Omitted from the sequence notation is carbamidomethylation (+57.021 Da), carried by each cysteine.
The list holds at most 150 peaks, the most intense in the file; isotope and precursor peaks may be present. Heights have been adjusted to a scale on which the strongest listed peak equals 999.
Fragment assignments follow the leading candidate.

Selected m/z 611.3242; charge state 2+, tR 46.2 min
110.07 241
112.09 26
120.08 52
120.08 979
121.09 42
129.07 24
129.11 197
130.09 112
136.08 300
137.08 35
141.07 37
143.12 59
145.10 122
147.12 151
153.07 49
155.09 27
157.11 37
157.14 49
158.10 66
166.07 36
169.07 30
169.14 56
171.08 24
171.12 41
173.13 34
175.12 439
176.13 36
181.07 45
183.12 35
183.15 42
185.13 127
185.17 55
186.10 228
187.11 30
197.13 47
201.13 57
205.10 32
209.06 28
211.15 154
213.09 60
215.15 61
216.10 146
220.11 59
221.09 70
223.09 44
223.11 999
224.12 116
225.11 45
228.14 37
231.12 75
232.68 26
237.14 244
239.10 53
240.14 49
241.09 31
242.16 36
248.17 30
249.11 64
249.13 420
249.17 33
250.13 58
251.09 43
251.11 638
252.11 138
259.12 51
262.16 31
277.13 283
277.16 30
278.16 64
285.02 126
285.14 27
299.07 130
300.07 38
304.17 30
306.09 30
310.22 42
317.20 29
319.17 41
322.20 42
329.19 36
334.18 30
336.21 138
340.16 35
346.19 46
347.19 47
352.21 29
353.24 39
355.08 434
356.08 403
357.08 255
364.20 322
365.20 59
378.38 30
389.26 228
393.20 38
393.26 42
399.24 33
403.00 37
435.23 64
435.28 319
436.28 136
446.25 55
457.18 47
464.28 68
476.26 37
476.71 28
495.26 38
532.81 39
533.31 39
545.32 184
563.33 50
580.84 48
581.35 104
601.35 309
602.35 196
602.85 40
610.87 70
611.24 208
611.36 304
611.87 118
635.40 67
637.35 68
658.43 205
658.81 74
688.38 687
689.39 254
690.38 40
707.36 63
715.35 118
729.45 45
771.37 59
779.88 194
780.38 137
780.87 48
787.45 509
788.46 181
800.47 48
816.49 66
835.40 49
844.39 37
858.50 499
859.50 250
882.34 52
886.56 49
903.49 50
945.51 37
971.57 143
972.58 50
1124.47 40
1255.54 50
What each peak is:
* 971.57 = y9
* 972.58 = y9 isotope
Proposed sequence: SYLAVSPDITR 60%; something else 40%
Precursor neutral mass: 1220.634 Da

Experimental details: The sample was prepared from Homo sapiens. Note that fragmentation was by HCD.